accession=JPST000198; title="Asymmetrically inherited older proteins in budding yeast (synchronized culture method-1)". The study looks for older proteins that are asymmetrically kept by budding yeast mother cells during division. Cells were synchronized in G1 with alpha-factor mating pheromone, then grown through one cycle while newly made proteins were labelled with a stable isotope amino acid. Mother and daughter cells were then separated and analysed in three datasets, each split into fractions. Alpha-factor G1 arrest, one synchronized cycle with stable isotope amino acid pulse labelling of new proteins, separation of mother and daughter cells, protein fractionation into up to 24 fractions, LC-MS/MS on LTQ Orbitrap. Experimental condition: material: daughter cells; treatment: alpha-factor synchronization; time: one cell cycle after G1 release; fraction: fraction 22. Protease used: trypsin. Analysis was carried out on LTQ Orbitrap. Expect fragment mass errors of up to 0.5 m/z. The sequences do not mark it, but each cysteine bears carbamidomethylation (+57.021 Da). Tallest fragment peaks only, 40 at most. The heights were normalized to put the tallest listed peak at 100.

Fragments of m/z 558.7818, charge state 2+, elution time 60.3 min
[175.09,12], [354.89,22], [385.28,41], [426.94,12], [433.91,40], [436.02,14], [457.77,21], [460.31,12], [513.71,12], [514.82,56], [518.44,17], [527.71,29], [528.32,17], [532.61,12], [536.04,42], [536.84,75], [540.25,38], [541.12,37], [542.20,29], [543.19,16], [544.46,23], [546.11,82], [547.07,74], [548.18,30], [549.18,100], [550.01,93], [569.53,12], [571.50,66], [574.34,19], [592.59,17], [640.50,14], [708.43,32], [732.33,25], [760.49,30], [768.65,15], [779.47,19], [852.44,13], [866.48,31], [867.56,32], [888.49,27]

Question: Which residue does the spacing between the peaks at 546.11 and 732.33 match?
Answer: The gap is 186.22, which matches tryptophan (W), residue mass 186.08.

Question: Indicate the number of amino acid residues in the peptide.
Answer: The peptide has 9 residues.

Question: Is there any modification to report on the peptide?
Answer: Modifications to report: none.

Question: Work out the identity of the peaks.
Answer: {"y1+ +R": 175.09, "y3+ +PL": 385.28, "y4+ +W": 571.50, "y5+ +H": 708.43, "y5++": 354.89, "y6+ +A": 779.47, "y7+ +S": 866.48, "y7++": 433.91, "b5+": 546.11, "b6+ +W": 732.33, "b5-H2O+": 528.32}

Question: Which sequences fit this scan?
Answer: SYSAHWPLR
Posterior probability: 99%

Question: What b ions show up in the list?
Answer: b5 and b6.

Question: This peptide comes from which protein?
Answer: Acyl-CoA desaturase 1 (OLE1, P21147), residues 168 to 176.

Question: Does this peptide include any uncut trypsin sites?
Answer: None were missed.